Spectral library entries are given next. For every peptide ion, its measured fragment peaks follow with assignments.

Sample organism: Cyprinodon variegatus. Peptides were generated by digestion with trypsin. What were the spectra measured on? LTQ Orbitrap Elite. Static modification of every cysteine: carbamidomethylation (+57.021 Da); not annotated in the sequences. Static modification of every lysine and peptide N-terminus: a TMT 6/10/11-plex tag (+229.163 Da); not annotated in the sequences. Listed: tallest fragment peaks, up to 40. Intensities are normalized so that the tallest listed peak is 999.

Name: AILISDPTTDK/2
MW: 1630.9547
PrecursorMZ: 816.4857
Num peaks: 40
110.07 80
173.15 75
186.15 58
230.17 719 cleaved tag
251.25 763
253.24 596
255.25 999
255.26 530
257.26 278
257.27 316
261.27 194
273.21 188 a(1)
301.21 573 b(1)
303.22 49
376.28 244 y(1)
386.30 130 a(2)
414.29 503 b(2)
429.09 168
491.30 78 y(2)
499.38 66 a(3)
527.38 441 b(3)
592.35 63 y(3)
612.46 46 a(4)
635.33 58
640.46 145 b(4)
693.40 69 y(4)
717.83 51
724.18 41
727.49 70 b(5)
746.42 49
773.44 41
790.45 557 y(5)
842.52 184 b(6)
992.51 51 y(7)
993.50 66
1105.59 60 y(8)
1214.39 41
1484.39 42
1611.97 47
1631.95 218 precursor
P(correct): 99%

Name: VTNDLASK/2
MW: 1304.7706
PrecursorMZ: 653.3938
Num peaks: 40
173.15 40
186.15 57
188.16 27
230.17 644 cleaved tag
251.25 713
253.24 563
255.25 999
255.26 466
257.26 295
257.27 212
261.27 166
301.24 203 a(1)
329.24 158 b(1)
331.13 63 int(TND)
349.31 21
376.28 105 y(1)
386.26 24
429.09 24
430.29 41 b(2)
445.77 39
445.89 20
463.31 117 y(2)
534.34 107 y(3)
544.33 30 b(3)
587.37 36
647.43 119 y(4)
659.36 323 b(4)
762.45 37 y(5)
772.44 101 b(5)
815.48 26 a(6)
843.48 61 b(6)
876.50 28 y(6)
948.52 27
977.54 122 y(7)
1076.61 42
1132.64 28
1147.65 27
1148.65 54
1150.66 201
1305.78 241 precursor
P(correct): 99%

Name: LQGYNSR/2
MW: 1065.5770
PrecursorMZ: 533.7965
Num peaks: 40
101.07 32 imm(Q)
110.07 40
112.09 30 imm(R-NH3)
136.08 171 imm(Y)
158.09 74 y(1)-NH3
175.12 126 y(1)
186.15 39
230.17 350 cleaved tag
245.12 49 y(2)-NH3
251.25 520
253.24 464
255.25 652
255.26 216
257.26 199
257.27 159
261.27 138
262.15 43 y(2)
315.26 75 a(1)
342.14 35
343.25 78 b(1)
359.17 54 y(3)-NH3
371.17 40
429.09 60
444.58 35
445.63 999
471.31 71 b(2)
528.33 165 b(3)
596.28 53 y(5)
663.40 85 a(4)
691.40 79 b(4)
724.33 74 y(6)
805.44 31 b(5)
837.42 49
846.48 41
894.45 72
908.45 31
909.46 121
911.47 375
1001.60 112
1066.58 278 precursor
P(correct): 99%

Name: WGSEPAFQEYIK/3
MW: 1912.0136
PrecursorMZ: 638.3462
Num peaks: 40
120.08 463 imm(F)
136.08 127 imm(Y)
173.15 73
175.12 101
230.08 75
230.17 529 cleaved tag
251.25 657
253.24 761
255.25 999
255.26 482
257.26 328
257.27 297
261.27 232
301.24 132
376.28 482 y(1)
409.22 84
429.09 172
489.36 207 y(2)
560.30 123 b(3)
652.42 174 y(3)
661.35 124 a(4)
689.35 539 b(4)
781.46 95 y(4)
786.39 77 b(5)
793.42 72
829.44 187 a(6)
857.43 295 b(6)
878.47 90
880.48 76
1004.50 72 b(7)
1401.68 72
1430.70 78
1603.84 270
1604.83 108
1605.82 178
1678.39 70
1756.93 240
1758.95 622
1910.02 81
1913.06 575
P(correct): 99%

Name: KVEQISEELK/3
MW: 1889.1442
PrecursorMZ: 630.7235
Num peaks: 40
101.07 60 imm(Q)
110.07 96
136.08 81
173.15 62
175.12 135
186.15 58
230.17 545 cleaved tag
251.25 654
253.24 682
255.25 999
255.26 550
257.26 440
257.27 403
261.27 250
280.22 56
315.26 72
329.75 70
343.25 393
344.21 66
376.28 199 y(1)
429.09 72
440.31 89
473.26 57
489.36 56 y(2)
514.85 62
572.32 96
603.37 107
643.36 147 y(9)-H2O 2+
701.40 53 b(8) 2+
787.54 73 a(3)
804.44 76
815.54 326 b(3)
834.47 137 y(5)
915.60 234 a(4)
943.59 324 b(4)
1106.59 199
1143.71 114 b(6)
1272.75 103 b(7)
1735.03 170
1889.15 204
P(correct): 99%

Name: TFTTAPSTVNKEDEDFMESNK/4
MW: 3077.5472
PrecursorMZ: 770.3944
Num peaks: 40
104.05 79 imm(M)
120.08 311 imm(F)
167.08 86
175.12 65
230.17 770 cleaved tag
251.25 587
253.24 558
255.25 999
255.26 359
257.26 367
257.27 141
259.26 106
268.13 85
322.68 89
331.22 150 b(1)
376.28 292 y(1)
391.40 153
429.09 102
478.29 134 b(2)
490.32 208 y(2)
524.30 67
561.33 87 b(3)-H2O
577.35 539 y(3)
579.33 221 b(3)
636.36 74
652.39 76 a(4)
662.37 302 b(4)-H2O
680.38 562 b(4)
688.39 63 y(4)-H2O
706.39 423 y(4)
723.42 124 a(5)
733.41 78 b(5)-H2O
751.42 628 b(5)
837.43 169 y(5)
917.49 65 b(7)-H2O
960.45 163
1059.51 64
1344.63 80
2095.06 630 b(15)
2307.21 175
P(correct): 99%